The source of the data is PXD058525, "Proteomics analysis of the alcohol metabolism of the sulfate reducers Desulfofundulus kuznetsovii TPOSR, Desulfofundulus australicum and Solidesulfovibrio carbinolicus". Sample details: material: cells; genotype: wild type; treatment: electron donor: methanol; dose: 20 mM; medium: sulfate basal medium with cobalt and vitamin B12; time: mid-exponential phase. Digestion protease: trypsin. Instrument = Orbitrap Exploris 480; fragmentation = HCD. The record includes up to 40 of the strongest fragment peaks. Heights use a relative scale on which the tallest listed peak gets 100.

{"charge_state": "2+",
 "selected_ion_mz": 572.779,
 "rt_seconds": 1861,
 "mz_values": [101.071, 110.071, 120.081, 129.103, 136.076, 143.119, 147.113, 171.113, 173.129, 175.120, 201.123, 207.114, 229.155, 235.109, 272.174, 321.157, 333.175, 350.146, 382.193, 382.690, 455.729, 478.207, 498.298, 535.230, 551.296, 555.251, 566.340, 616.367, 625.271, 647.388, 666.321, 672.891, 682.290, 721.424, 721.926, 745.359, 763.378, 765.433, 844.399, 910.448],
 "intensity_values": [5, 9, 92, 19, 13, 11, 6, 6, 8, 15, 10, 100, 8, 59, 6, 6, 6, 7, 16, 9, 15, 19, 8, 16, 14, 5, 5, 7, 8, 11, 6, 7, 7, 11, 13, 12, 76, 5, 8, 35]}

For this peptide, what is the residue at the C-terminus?
Leucine or isoleucine (L/I).

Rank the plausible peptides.
  SFFPDHQGPL: 0.99

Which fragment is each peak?
imm Q 101.071, imm H 110.071, imm F 120.081, a2 207.114, y2 229.155, b2 235.109, PDH internal 350.146, y7(2+) 382.193, y8(2+) 455.729, PDHQ internal 478.207, PDHQG internal 535.230, y5 551.296, y6 666.321, y7 763.378, y8 910.448

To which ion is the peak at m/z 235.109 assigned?
The peak at m/z 235.109 is assigned to b2, which represents the first 2 residues (SF), charge 1+.

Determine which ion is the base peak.
The peak at m/z 207.114 is the ion a2, which here means the first 2 residues (SF), charge 1+, minus CO.

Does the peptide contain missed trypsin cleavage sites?
No missed cleavages.